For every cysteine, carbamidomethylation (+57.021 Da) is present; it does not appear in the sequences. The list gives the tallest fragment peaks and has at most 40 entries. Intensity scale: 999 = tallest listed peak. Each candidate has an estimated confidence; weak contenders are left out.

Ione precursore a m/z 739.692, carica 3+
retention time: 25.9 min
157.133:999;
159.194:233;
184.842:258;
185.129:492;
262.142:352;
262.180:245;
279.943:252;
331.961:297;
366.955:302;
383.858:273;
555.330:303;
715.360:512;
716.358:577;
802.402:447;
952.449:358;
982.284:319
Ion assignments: [(157.133, "a2"), (715.360, "y6"), (185.129, "b2"), (802.402, "y7"), (952.449, "y16 2+"), (262.142, "y2")]
Plausible peptides: {"ALEDKDKTQEQESPVQEDK": 0.90}
Modified residues: none | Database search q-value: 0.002 | Precursor neutral mass: 2216.054 Da | Residues the ladder does not order: A1-L2, D4-E12, P14-E17, D18-K19

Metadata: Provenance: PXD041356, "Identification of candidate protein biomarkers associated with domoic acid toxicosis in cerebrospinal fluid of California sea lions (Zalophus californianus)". Taxonomy: Zalophus californianus. The sample: material: cerebrospinal fluid; setting: stranded animals in rehabilitation, collected post-mortem. Proteins were digested with trypsin. The data come from Orbitrap Fusion Lumos.